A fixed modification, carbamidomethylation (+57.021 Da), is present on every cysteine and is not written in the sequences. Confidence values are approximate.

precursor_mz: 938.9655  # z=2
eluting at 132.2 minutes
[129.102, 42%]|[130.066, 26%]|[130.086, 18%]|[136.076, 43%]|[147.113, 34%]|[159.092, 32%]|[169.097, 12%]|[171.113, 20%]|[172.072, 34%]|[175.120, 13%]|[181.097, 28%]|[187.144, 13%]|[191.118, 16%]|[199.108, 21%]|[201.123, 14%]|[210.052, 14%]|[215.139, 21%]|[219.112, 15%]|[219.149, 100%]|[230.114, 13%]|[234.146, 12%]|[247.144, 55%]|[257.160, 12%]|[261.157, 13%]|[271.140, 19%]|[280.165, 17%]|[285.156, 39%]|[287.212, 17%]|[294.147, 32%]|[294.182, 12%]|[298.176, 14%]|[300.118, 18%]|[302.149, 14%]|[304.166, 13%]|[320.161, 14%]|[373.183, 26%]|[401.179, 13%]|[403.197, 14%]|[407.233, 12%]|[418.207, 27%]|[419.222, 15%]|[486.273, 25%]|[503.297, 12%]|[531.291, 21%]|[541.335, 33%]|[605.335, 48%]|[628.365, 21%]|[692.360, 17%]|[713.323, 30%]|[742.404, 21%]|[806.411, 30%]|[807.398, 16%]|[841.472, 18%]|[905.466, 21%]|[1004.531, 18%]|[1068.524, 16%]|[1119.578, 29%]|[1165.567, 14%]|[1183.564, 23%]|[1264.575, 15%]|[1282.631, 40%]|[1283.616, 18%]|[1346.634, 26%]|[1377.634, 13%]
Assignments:
147.113 y1 +K
294.147 y2 +M(+15.99)
407.233 y3 +L
605.335 y5 +PT
692.360 y6 +S
806.411 y7 +N
905.466 y8 +V
1068.524 y9 +Y
1183.564 y10 +D
1346.634 y11 +Y
247.144 b2 +FV
304.166 b3 +G
418.207 b4 +N
531.291 b5 +L
129.102 y1-H2O
130.086 y1-NH3
541.335 y5-CH4SO
628.365 y6-CH4SO
742.404 y7-CH4SO
841.472 y8-CH4SO
1165.567 y10-H2O
1282.631 y11-CH4SO
401.179 b4-NH3
219.149 a2
503.297 a5
271.140 int VGN
285.156 int GNL
136.076 imm Y
Sequence: FVGNLYDYVNSPTLM(+15.99)K (near certain, 99%)
Mods: oxidation on M15
Chemical formula: C86H129N19O26S
Theoretical neutral mass: 1875.9077 Da
Matched intensity: 55%
Backbone bonds with an ion: 13 of 15
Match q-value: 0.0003
Source protein: CUB-like domain-containing protein (cld-9, G5EFQ6)
Precursor neutral mass: 1875.916 Da
Order taken from the database: F1-V2, P12-T13

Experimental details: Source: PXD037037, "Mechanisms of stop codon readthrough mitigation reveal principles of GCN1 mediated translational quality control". The study covers Caenorhabditis elegans and Homo sapiens. The peptides result from digestion with trypsin. Setup: Q Exactive HF, HCD.